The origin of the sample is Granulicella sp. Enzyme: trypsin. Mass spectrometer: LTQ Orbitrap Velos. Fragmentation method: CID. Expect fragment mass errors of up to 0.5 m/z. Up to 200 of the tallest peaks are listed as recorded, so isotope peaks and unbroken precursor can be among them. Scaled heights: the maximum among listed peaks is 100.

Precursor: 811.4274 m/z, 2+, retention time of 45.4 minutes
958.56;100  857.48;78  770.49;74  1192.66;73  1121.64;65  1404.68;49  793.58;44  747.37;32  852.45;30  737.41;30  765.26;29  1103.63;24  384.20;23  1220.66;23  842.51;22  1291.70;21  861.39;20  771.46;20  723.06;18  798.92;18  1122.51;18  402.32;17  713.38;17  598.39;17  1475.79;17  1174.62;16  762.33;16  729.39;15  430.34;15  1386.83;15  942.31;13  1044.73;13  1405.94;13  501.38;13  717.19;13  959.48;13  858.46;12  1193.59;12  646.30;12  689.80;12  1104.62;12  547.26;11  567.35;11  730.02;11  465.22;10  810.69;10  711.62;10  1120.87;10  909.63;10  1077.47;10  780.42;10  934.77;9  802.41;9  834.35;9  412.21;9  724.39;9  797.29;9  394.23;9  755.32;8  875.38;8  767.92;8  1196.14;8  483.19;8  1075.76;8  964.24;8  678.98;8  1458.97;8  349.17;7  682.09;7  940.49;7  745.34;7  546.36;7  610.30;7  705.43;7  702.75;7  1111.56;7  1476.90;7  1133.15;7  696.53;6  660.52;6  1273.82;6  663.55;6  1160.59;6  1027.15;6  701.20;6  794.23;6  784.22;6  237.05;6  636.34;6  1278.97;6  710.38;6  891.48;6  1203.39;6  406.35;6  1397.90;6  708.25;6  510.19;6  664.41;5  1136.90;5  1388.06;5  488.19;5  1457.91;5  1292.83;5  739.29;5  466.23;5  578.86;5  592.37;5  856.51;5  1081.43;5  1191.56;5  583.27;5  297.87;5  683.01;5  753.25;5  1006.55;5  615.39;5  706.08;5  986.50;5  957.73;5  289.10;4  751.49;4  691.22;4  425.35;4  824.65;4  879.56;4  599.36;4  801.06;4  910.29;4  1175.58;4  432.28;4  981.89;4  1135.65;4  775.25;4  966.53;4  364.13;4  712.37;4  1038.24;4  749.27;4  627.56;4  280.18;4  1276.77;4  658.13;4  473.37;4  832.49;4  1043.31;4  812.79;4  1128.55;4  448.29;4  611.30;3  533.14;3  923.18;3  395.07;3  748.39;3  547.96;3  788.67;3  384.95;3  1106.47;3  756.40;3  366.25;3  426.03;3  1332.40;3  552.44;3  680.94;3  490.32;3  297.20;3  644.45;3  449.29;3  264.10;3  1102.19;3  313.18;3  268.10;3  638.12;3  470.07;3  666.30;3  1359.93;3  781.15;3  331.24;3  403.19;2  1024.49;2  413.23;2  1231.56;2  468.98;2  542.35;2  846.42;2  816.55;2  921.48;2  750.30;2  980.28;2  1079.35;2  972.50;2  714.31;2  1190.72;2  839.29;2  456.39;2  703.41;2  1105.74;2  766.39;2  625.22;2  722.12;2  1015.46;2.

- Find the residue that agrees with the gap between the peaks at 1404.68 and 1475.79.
  That is a gap of 71.11, so it matches alanine (A) (residue mass 71.04).

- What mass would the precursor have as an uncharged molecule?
  Neutral mass: 1620.840 Da; formula: (m/z − 1.00728) × 2.

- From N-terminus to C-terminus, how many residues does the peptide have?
  The peptide has 17 residues.

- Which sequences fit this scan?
  GVSSVAYTSGDPVALAK
P(correct): 0.99

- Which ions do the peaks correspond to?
  402.32 y4, 598.39 y6 +PV, 713.38 y7 +D, 770.49 y8 +G, 857.48 y9 +S, 958.56 y10 +T, 1121.64 y11 +Y, 1192.66 y12 +A, 430.34 b5, 852.45 b9, 1024.49 b11 +GD, 1220.66 b13 +PV, 1404.68 b15 +AL, 1475.79 b16 +A, 384.20 y4-H2O, 1174.62 y12-H2O, 412.21 b5-H2O, 747.37 b8-H2O, 834.35 b9-H2O, 891.48 b10-H2O, 1006.55 b11-H2O, 1386.83 b15-H2O, 636.34 a7, 737.41 a8, 501.38 y5 or b6, 646.30 b7-H2O or y13^2, 1103.63 y11-H2O or b12-H2O, 1291.70 y13 or b14, 802.41 precursor-H2O^2, 403.19 y4 M+1, 413.23 b5-H2O M+1, 599.36 y6 M+1, 714.31 y7 M+1, 748.39 b8-H2O M+1, 771.46 y8 M+1, 858.46 y9 M+1, 959.48 y10 M+1, 1122.51 y11 M+1, 1193.59 y12 M+1, 1476.90 b16 M+1

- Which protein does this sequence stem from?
  Large ribosomal subunit protein uL10 (rplJ, A0A7W7ZAT0, Granulicella aggregans), residues 78 to 94; it is shared, with other genes numbering 1.

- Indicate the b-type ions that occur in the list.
  b5, b9, b11, b13, b15 and b16.

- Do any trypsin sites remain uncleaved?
  None.